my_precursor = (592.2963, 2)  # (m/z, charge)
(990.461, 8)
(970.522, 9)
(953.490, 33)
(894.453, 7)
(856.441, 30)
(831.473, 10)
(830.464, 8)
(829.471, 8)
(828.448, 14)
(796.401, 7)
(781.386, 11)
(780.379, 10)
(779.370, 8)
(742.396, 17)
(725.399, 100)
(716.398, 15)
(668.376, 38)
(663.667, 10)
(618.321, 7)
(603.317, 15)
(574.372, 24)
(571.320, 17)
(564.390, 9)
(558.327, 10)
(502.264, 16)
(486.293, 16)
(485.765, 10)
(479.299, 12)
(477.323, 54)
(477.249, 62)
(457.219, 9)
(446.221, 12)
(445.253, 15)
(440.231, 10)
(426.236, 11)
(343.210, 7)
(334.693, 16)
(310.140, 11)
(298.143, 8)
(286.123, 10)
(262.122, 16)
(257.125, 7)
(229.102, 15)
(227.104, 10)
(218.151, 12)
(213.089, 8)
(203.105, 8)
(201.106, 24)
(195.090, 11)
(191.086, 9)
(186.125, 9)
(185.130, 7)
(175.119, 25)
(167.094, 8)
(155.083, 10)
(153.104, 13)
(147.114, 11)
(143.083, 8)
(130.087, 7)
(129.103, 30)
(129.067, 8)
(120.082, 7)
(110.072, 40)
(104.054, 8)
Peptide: ETPMGPPLADR [0.99]
Mods: none; Molecular formula: C50H82N14O17S; Precursor error: +6.5 ppm; Bonds covered: 7 of 10; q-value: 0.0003; Protein: Methylene-fatty-acyl-phospholipid synthase/demethylmenaquinone methyltransferase (DEACI_2567, A0A8S0XC23); Taxon: Acididesulfobacillus acetoxydans
Peak assignments:
imm M	104.054
y1	175.119
a2	203.105
b2-H2O	213.089
int PMG	286.123
b3-H2O	310.140
y6++	334.693
y9++	477.249
y5	571.320
y6	668.376
y7	725.399
y8	856.441
b9	894.453
y9	953.490

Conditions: The material is from Acididesulfobacillus acetoxydans. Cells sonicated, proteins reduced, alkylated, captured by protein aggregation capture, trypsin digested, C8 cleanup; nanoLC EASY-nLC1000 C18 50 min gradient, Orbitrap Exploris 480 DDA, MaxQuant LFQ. Recorded for this sample: strain: DSM 29876; material: cells; medium: anoxic basal medium with glycerol and yeast extract; time: mid-exponential phase; treatment: nitrate as electron acceptor (20 mM nitrate). Proteins were cut into peptides with trypsin. Spectra were recorded on Orbitrap Exploris 480 using HCD fragmentation.